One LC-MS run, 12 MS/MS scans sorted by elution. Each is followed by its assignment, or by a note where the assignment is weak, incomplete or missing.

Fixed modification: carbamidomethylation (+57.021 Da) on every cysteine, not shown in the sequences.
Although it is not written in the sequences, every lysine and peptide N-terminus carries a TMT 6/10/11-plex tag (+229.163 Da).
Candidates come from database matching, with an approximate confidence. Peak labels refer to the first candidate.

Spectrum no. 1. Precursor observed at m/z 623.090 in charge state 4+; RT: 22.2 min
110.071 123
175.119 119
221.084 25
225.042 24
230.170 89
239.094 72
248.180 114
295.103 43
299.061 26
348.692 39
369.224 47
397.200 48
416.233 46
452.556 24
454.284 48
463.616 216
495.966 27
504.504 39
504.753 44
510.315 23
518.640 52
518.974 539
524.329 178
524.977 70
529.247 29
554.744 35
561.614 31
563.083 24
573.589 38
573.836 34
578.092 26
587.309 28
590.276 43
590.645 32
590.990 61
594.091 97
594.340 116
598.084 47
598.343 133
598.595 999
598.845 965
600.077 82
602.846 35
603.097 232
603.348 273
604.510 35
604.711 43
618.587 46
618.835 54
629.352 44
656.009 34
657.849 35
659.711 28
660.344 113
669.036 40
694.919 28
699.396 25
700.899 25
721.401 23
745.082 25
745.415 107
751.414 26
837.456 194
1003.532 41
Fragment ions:
175.119,y1
524.329,y4
837.456,y7
416.233,b2
694.919,b6 2+
463.616,b6 3+
495.966,b7 3+
656.009,b11 3+
1003.532,y9-H3PO4
745.415,y11-H3PO4 2+
598.595,parent-H3PO4 4+
618.587,parent-H2O 4+
618.835,parent-NH3 4+
110.071,imm(H)
230.170,whole tag
598.845,parent-H3PO4 4+ M+1
Sequence: ADKEKEPS(+79.97)PTDHVIR
Confidence in the match: 0.99
Modified residues: phosphorylation on S8; Formula: C97[13C]12H181N25[15N]3O35P; Monoisotopic mass: 2488.3295 Da; Matched intensity: 51%; From protein: Msx2-interacting protein (si:ch1073-335m2.2, F1Q618); Observed mass: 2488.331 Da

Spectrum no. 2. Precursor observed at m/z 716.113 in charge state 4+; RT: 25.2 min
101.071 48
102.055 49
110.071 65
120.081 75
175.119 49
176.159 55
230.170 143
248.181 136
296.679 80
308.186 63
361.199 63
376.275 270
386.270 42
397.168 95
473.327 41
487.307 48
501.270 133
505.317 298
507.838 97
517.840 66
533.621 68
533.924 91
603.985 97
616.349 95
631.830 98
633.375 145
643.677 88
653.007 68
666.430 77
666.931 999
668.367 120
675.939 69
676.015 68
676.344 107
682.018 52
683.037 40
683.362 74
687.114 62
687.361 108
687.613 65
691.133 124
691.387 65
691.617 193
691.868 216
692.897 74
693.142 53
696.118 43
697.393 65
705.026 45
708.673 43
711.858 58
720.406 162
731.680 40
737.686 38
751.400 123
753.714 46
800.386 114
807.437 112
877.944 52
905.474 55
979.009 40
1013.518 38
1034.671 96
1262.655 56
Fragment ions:
376.275,y1
505.317,y2
633.375,y3
720.406,y4
807.437,y5
1262.655,y10
631.830,y10 2+
386.270,b1
800.386,b8 2+
533.924,b8 3+
487.307,y2-H2O
616.349,y3-NH3
308.186,y3-H2O 2+
1013.518,y14-NH3 2+
296.679,b3-H3PO4 2+
361.199,b4-H3PO4 2+
751.400,b8-H3PO4 2+
905.474,b12-H3PO4 2+
979.009,b13-H3PO4 2+
691.617,parent-H3PO4 4+
711.858,parent-NH3 4+
101.071,imm(Q)
102.055,imm(E)
110.071,imm(H)
120.081,imm(F)
230.170,whole tag
691.868,parent-H3PO4 4+ M+1
Sequence: RHS(+79.97)EYMKEPPGGFSSQEK
Confidence in the match: 0.99
Modified residues: phosphorylation on S3; Formula: C114[13C]12H197N29[15N]3O39PS; Monoisotopic mass: 2860.4188 Da; Matched intensity: 44%; From protein: Ligand of Numb protein X 2b isoform X1 (lnx2b, A0AC58H6I1); Observed mass: 2860.423 Da

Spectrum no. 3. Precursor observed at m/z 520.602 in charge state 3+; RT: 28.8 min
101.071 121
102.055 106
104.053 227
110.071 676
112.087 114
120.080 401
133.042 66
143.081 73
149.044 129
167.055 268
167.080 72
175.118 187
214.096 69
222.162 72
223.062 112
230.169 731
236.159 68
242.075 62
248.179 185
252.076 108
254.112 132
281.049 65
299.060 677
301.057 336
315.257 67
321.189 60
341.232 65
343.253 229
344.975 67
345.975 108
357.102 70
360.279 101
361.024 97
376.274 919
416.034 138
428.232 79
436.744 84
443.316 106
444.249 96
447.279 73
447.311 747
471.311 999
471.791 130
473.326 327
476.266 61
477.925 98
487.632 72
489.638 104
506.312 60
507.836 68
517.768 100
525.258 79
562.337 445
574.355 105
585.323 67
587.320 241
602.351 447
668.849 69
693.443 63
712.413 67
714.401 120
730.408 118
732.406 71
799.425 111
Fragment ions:
376.274,y1
447.311,y2
562.337,y3
343.253,b1
471.311,b2
602.351,b3
730.408,b4
732.406,y5-H3PO4
585.323,b3-NH3
799.425,b5-H3PO4
315.257,a1
443.316,a2
574.355,a3
101.071,imm(Q)
104.053,imm(M)
230.169,whole tag
Sequence: LQMQS(+79.97)TDAK
Confidence in the match: 0.90
Competing matches: LQMQST(+79.97)DAK (0.05)
Same sequence; the site is what is uncertain.
Modified residues: phosphorylation on S5; Formula: C57[13C]8H113N14[15N]2O23PS; Monoisotopic mass: 1558.7832 Da; Matched intensity: 45%; Observed mass: 1558.784 Da

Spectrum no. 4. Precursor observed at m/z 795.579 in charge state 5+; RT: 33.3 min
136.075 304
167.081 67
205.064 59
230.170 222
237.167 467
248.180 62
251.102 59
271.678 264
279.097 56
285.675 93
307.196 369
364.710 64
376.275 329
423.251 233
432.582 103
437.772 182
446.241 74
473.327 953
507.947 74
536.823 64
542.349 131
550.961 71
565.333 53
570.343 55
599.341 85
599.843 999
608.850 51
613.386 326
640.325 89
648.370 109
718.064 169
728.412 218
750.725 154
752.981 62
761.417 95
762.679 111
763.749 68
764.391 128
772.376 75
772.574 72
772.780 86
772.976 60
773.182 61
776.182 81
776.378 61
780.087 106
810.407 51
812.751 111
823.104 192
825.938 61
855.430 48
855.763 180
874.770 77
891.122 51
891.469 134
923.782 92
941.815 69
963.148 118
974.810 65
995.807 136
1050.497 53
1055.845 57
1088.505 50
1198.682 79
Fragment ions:
376.275,y1
473.327,y2
237.167,y2 2+
640.325,y3
437.772,b4 2+
536.823,b6 2+
565.333,b7 2+
810.407,b11 2+
750.725,b15 3+
812.751,b16 3+
855.763,b17 3+
874.770,b18 3+
923.782,b19 3+
995.807,b21 3+
1088.505,b23 3+
542.349,y3-H3PO4
271.678,y3-H3PO4 2+
613.386,y4-H3PO4
307.196,y4-H3PO4 2+
728.412,y5-H3PO4
364.710,y5-H3PO4 2+
891.469,y6-H3PO4
446.241,y6-H3PO4 2+
1198.682,b8-H3PO4
599.843,b8-H3PO4 2+
648.370,b9-H3PO4 2+
761.417,b11-H3PO4 2+
825.938,b12-H3PO4 2+
205.064,internal GM(+15.99)
251.102,internal DY-CO
279.097,internal DY
136.075,imm(Y)
230.170,whole tag
Sequence: EASKPTGS(+79.97)PPEESGKWEGM(+15.99)TDYDAS(+79.97)PK
Confidence in the match: 0.98
Modified residues: phosphorylation on S8, oxidation on M19 and phosphorylation on S25; Formula: C155[13C]16H267N35[15N]4O62P2S; Monoisotopic mass: 3972.8553 Da; Matched intensity: 71%; From protein: Thyroid hormone receptor-associated protein 3b isoform X1 (thrap3b, A0AB32TCL0); Observed mass: 3972.859 Da

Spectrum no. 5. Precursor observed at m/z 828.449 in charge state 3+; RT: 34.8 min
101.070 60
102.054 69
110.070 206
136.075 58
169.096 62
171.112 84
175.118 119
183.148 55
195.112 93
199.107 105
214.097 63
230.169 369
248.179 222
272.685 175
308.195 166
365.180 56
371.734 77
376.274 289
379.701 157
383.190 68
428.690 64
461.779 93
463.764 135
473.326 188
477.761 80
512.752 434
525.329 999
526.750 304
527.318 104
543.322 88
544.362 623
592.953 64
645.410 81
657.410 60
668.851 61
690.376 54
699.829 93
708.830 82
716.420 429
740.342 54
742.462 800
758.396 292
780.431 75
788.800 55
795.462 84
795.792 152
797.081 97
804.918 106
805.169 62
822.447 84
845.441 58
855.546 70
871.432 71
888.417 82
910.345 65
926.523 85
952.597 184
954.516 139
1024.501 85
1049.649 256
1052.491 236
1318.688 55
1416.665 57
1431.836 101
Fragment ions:
376.274,y1
544.362,y3
272.685,y3 2+
645.410,y4
742.462,y5
371.734,y5 2+
855.546,y6
952.597,y7
1049.649,y8
525.329,y8 2+
1431.836,y12
716.420,y12 2+
428.690,b5 2+
1052.491,b7
526.750,b7 2+
871.432,b14 2+
758.396,b5-H3PO4
379.701,b5-H3PO4 2+
954.516,b7-H3PO4
477.761,b7-H3PO4 2+
1416.665,b11-H2O
668.851,b11-H3PO4 2+
708.830,b11-H2O 2+
1024.501,a7
795.792,parent-H3PO4 3+
822.447,parent-H2O 3+
169.096,internal PA
171.112,internal TP-CO
195.112,internal PP
199.107,internal TP
308.195,internal PPL
383.190,internal PPST
230.169,whole tag
Sequence: TDRSS(+79.97)PVPPSTPPLPTPAK
Confidence in the match: 0.85
Competing matches: TDRS(+79.97)SPVPPSTPPLPTPAK (0.10)
Same sequence; the site is what is uncertain.
Modified residues: phosphorylation on S5; Formula: C102[13C]8H182N25[15N]2O35P; Monoisotopic mass: 2482.3238 Da; Matched intensity: 69%; From protein: Golgi-specific brefeldin A-resistance guanine nucleotide exchange factor 1 isoform X1 (gbf1, A0AA54CV65); Observed mass: 2482.325 Da

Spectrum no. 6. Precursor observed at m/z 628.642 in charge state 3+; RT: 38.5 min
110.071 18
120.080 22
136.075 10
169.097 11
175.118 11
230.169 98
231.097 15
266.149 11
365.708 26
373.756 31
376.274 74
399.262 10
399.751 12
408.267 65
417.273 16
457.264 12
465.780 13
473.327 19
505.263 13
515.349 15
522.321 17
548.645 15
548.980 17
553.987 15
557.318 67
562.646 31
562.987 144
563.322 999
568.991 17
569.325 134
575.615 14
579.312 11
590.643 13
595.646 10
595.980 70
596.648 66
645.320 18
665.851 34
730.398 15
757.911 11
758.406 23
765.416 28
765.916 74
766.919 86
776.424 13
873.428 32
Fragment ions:
376.274,y1
373.756,y4 2+
457.264,y5 2+
505.263,b3
515.349,y2-NH3
408.267,y5-H3PO4 2+
465.780,y6-H3PO4 2+
522.321,y7-H3PO4 2+
645.320,b5-H3PO4
758.406,b6-H3PO4
873.428,b7-H3PO4
595.980,parent-H3PO4 3+
230.169,whole tag
Sequence: GSMAS(+79.97)LDS(+79.97)TLRK
Confidence in the match: 0.90
Modified residues: phosphorylation on S5 and phosphorylation on S8; Formula: C67[13C]8H134N18[15N]2O29P2S; Monoisotopic mass: 1882.9031 Da; Matched intensity: 19%; From protein: Catenin delta-1 isoform X1 (ctnnd1, A0A8M9Q686); Observed mass: 1882.904 Da

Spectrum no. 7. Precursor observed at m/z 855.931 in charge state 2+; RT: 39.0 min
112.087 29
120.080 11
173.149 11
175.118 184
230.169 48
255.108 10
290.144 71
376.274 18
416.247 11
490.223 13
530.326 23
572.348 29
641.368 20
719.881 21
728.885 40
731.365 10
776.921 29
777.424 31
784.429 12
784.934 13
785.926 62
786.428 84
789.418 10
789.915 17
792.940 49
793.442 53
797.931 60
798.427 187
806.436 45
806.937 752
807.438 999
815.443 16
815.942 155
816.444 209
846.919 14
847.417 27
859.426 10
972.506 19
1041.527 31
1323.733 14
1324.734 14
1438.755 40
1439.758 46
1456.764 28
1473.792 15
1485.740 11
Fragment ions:
175.118,y1
290.144,y2
490.223,y4
731.365,y6
859.426,y7
972.506,y8
416.247,b1
572.348,b2
1041.527,y9-H3PO4
641.368,b3-H3PO4
1323.733,b9-H3PO4
1438.755,b10-H3PO4
719.881,b10-H3PO4 2+
806.937,parent-H3PO4 2+
846.919,parent-H2O 2+
847.417,parent-NH3 2+
112.087,imm(R-NH3)
230.169,whole tag
807.438,parent-H3PO4 2+ M+1
1324.734,b9-H3PO4 M+1
1439.758,b10-H3PO4 M+1
Sequence: WRS(+79.97)LQQLAEDR
Confidence in the match: 0.99
Modified residues: phosphorylation on S3; Formula: C68[13C]4H117N21[15N]O24P; Monoisotopic mass: 1709.8453 Da; Matched intensity: 67%; From protein: Spectrin alpha chain, non-erythrocytic 1 (sptan1, A0A8M9PQF2); Observed mass: 1709.847 Da

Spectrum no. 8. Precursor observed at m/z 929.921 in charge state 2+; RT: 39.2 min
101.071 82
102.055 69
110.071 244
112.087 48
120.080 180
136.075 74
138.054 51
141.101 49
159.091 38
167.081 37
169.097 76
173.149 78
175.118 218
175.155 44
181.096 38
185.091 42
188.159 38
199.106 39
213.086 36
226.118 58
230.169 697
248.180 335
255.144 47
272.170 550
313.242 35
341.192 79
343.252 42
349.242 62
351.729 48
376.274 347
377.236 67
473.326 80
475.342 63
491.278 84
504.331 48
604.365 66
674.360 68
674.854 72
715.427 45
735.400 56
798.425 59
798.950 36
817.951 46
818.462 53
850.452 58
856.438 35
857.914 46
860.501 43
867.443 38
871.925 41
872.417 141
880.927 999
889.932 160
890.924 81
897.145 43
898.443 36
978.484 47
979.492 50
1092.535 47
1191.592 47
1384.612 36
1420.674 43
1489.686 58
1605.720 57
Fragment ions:
175.118,y1
272.170,y2
377.236,b1
491.278,b2
604.365,b3
735.400,b4
978.484,b6
1092.535,b7
1191.592,b8
1420.674,b10
255.144,y2-NH3
341.192,y3-H3PO4
1384.612,y12-H3PO4
1489.686,b11-H3PO4
349.242,a1
880.927,parent-H3PO4 2+
102.055,imm(E)
112.087,imm(R-NH3)
120.080,imm(F)
230.169,whole tag
979.492,b6 M+1
Sequence: FNLMNENVNDS(+79.97)PR
Confidence in the match: 0.99
Modified residues: phosphorylation on S11; Formula: C72[13C]4H121N21[15N]O28PS; Monoisotopic mass: 1857.8284 Da; Matched intensity: 53%; From protein: Protocadherin-1 isoform X1 (pcdh1b, A0AC58H8A1); Observed mass: 1857.827 Da

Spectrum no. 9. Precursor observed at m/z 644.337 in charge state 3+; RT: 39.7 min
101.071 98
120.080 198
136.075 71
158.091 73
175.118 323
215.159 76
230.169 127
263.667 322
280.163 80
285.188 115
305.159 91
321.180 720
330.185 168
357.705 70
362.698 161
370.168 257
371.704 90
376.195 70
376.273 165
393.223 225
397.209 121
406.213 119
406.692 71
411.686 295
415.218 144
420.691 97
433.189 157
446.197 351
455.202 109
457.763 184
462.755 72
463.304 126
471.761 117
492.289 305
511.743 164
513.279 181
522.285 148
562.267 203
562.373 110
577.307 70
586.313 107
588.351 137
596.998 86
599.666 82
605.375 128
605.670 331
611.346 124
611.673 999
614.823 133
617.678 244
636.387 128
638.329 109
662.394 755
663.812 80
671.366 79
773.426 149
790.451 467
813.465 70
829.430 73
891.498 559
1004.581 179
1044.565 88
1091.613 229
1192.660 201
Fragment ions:
175.118,y1
393.223,y3
492.289,y4
605.375,y5
662.394,y6
790.451,y7
891.498,y8
1004.581,y9
1091.613,y10
1192.660,y11
370.168,b4 2+
420.691,b5 2+
663.812,b10 2+
158.091,y1-NH3
305.159,y2-NH3
376.195,y3-NH3
588.351,y5-NH3
773.426,y7-NH3
263.667,b3-H3PO4 2+
321.180,b4-H3PO4 2+
371.704,b5-H3PO4 2+
411.686,b5-H2O 2+
829.430,b6-H3PO4
415.218,b6-H3PO4 2+
455.202,b6-H2O 2+
471.761,b7-H3PO4 2+
511.743,b7-H2O 2+
522.285,b8-H3PO4 2+
562.267,b8-H2O 2+
586.313,b9-H3PO4 2+
614.823,b10-H3PO4 2+
671.366,b11-H3PO4 2+
611.673,parent-H3PO4 3+
638.329,parent-H2O 3+
101.071,imm(Q)
120.080,imm(F)
230.169,whole tag
Sequence: RAS(+79.97)DTSLTQGLVAFR
Confidence in the match: 0.99
Modified residues: phosphorylation on S3; Formula: C77[13C]4H137N23[15N]O28P; Monoisotopic mass: 1929.9876 Da; Matched intensity: 70%; Observed mass: 1929.989 Da

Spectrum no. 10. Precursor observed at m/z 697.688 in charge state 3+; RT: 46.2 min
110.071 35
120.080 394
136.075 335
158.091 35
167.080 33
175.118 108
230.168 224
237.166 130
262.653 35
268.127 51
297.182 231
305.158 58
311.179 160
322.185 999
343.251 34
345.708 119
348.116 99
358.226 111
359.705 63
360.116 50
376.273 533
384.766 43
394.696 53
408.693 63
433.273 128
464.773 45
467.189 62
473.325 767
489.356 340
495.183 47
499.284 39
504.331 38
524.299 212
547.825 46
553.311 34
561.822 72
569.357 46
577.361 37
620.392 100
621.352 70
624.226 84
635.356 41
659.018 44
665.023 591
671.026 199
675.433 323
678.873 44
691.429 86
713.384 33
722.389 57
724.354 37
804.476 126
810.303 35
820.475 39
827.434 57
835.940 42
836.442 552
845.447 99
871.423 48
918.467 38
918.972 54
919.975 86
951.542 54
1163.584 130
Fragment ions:
175.118,y1
322.185,y2
724.354,y6
871.423,y7
343.251,b1
158.091,y1-NH3
305.158,y2-NH3
569.357,b3-NH3
433.273,b6-H3PO4 2+
561.822,b8-H3PO4 2+
635.356,b9-H3PO4 2+
678.873,b10-H3PO4 2+
722.389,b11-H3PO4 2+
836.442,b13-H3PO4 2+
665.023,parent-H3PO4 3+
120.080,imm(F)
230.168,whole tag
Sequence: LSRPLS(+79.97)QEFSSLDFR
Confidence in the match: 0.98
Modified residues: phosphorylation on S6; Formula: C87[13C]4H145N23[15N]O30P; Monoisotopic mass: 2090.0401 Da; Matched intensity: 39%; From protein: PDZ and LIM domain protein 2 (pdlim2, A0A8M3AVD9); Observed mass: 2090.042 Da

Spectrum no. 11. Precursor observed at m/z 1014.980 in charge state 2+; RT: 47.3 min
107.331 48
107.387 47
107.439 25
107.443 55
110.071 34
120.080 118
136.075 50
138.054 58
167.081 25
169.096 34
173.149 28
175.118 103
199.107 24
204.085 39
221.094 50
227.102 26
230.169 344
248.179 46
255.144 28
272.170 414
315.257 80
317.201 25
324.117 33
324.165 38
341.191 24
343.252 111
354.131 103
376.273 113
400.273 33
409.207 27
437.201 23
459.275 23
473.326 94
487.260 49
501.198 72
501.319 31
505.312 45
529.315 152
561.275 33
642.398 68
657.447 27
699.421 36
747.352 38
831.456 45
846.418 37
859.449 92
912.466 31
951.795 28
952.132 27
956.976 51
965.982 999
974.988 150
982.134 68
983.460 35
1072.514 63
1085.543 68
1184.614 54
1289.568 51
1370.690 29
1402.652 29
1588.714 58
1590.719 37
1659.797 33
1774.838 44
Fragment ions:
175.118,y1
272.170,y2
343.252,b1
400.273,b2
529.315,b3
642.398,b4
699.421,b5
859.449,b6
1085.543,b8
1184.614,b9
1370.690,b10
255.144,y2-NH3
341.191,y3-H3PO4
561.275,y5-H3PO4
747.352,y6-H3PO4
846.418,y7-H3PO4
1072.514,y9-H3PO4
1289.568,y11-H3PO4
1402.652,y12-H3PO4
1588.714,y14-H3PO4
1659.797,b13-H3PO4
315.257,a1
501.319,a3
831.456,a6
965.982,parent-H3PO4 2+
199.107,internal PE-CO
227.102,internal PE
136.075,imm(Y)
230.169,whole tag
Sequence: IGEIGCPEVWGYS(+79.97)PR
Confidence in the match: 0.99
Modified residues: phosphorylation on S13; Formula: C85[13C]4H135N21[15N]O28PS; Monoisotopic mass: 2027.9379 Da; Matched intensity: 64%; From protein: FLJ22626-like (nkap, Q6DRM1); Observed mass: 2027.945 Da

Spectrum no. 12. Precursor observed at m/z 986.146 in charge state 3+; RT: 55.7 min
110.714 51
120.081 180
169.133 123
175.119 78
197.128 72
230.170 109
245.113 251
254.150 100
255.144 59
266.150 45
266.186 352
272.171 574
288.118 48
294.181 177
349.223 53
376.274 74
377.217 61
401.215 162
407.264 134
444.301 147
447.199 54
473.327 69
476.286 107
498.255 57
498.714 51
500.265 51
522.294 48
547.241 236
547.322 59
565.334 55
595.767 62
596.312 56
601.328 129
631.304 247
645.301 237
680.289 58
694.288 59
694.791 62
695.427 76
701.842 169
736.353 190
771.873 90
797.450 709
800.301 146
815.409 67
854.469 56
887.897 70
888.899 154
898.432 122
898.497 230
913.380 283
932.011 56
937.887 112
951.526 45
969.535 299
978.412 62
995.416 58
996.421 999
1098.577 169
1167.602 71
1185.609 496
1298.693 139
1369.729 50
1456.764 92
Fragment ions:
175.119,y1
272.171,y2
401.215,y3
601.328,y5
797.450,y7
898.497,y8
969.535,y9
1098.577,y10
1185.609,y11
1298.693,y12
1369.729,y13
1456.764,y14
932.011,y18 2+
800.301,b5
913.380,b6
255.144,y2-NH3
951.526,y9-H2O
1167.602,y11-H2O
500.265,b3-H3PO4
815.409,b6-H3PO4
996.421,b7-H3PO4
169.133,internal PV-CO
197.128,internal PV
288.118,internal SEA
294.181,internal PPV
407.264,internal PPVL
565.334,internal PPVLSA
230.170,whole tag
Sequence: S(+79.97)NSSDIT(+79.97)PPVLSAISEATPVSIEPR
Confidence in the match: 0.45
Competing matches: SNS(+79.97)SDIT(+79.97)PPVLSAISEATPVSIEPR (0.35); SNSS(+79.97)DIT(+79.97)PPVLSAISEATPVSIEPR (0.20)
Same sequence; the site is what is uncertain.
From protein: Mitotic deacetylase-associated SANT domain protein (mideasb, A0AC58HPL0); Observed mass: 2955.416 Da

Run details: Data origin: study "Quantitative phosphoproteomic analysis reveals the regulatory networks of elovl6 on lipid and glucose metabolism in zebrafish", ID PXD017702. Species sampled: Danio rerio. Recorded for this sample: material: liver; extract: IMAC phosphopeptide enrichment; tmt mix: wild type and elovl6 knockout livers. The peptides result from digestion with trypsin. Acquired on Q Exactive Plus with HCD.